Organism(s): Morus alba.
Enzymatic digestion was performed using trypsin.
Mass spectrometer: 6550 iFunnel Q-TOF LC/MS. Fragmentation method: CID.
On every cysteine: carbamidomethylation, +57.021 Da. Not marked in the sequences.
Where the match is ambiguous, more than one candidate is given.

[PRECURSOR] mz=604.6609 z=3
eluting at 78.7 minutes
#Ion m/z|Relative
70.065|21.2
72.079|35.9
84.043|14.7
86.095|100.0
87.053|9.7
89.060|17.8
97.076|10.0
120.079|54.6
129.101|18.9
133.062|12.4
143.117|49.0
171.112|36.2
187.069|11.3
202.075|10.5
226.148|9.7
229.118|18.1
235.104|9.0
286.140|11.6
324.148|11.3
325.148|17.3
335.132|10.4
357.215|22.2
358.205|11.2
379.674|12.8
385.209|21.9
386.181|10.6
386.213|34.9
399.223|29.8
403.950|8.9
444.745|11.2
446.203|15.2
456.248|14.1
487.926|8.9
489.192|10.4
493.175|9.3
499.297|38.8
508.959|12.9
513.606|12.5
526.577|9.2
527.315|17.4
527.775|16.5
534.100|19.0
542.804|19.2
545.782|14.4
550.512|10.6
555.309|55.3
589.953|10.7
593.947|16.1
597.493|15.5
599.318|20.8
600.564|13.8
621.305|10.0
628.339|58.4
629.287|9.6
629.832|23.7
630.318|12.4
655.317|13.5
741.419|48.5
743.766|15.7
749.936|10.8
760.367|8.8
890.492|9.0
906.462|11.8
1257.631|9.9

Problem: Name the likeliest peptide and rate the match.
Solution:
- AVVEGVPANSFLEINPR (0.99)

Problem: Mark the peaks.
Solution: 86.095 immonium L/I, 628.339 y5, 555.309 b6, 120.079 immonium F, 143.117 a2, 741.419 y6, 499.297 y4, 171.112 b2, 72.079 immonium V, 386.213 y3, 399.223 b4, 385.209 int. VVEG, 70.065 immonium P, 229.118 int. VE, 527.315 a6, 84.043 immonium E-H2O, 456.248 b5, 630.318 int. PANSFL, 906.462 b10-H2O, 286.140 int. VEG, 187.069 int. EG, 444.745 y7++

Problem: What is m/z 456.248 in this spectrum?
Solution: Ion b5 is the peak at m/z 456.248: the first 5 residues (AVVEG), charge 1+.